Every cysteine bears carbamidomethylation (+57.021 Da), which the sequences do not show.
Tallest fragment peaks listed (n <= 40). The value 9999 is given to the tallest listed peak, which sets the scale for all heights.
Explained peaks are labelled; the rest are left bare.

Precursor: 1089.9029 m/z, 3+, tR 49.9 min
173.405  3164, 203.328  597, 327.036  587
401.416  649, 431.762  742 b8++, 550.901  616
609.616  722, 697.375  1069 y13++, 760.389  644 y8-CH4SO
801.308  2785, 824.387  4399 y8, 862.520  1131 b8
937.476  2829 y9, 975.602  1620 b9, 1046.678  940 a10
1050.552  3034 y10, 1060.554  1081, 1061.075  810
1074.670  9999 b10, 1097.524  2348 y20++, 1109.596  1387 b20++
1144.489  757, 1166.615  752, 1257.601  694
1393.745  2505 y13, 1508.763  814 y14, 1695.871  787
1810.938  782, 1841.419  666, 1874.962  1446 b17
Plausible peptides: {"VRPLPGLELVPWTDGEDPFVLLGSM[Oxidation]ISDAK": "fairly confident, 90%"}
Mods: oxidation on M25; Chemical formula: C149H235N35O45S; Calculated monoisotopic mass: 3266.6897 Da; Explained intensity: 69%; Cleavages seen: 8 of 29; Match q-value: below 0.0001; Protein: Putative peptidase (FEAC_01050, A0A0D8FXW7); Species: Ferrimicrobium acidiphilum; Residues the ladder does not order: V1-E8, P11-E16, P18-V20, G23-K30

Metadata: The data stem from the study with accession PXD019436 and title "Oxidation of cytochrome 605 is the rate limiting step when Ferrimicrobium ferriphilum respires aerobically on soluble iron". The sample comes from Ferrimicrobium acidiphilum DSM 19497. Recorded for this sample: strain: DSM 19497; material: cells. Proteins were proteolysed with trypsin. These are HCD spectra acquired on Orbitrap Fusion.